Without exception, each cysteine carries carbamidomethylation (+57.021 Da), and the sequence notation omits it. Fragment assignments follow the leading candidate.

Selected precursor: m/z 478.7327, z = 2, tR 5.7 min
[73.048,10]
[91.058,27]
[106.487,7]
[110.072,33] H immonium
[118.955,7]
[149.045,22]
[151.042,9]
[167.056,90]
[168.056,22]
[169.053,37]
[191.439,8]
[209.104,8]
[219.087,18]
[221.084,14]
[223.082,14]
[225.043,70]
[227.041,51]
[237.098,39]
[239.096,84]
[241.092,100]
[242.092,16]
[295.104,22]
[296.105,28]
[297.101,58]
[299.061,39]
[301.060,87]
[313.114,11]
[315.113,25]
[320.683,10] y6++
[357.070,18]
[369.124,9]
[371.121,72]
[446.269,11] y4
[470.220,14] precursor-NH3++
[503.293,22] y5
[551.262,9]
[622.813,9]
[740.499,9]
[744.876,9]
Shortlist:
#1 SDNHGTVAR [90%]
Mods: none; Elemental formula: C37H61N15O15; Theoretical neutral mass: 955.4472 Da; Mass error: +3.9 ppm; Bonds covered: 3 of 8; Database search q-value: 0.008; Residues the ladder does not order: S1-N3, T6-R9

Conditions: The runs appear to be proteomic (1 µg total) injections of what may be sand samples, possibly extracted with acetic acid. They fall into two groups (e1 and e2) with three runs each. The protein sample was treated with trypsin for digestion. Fragmentation type: HCD.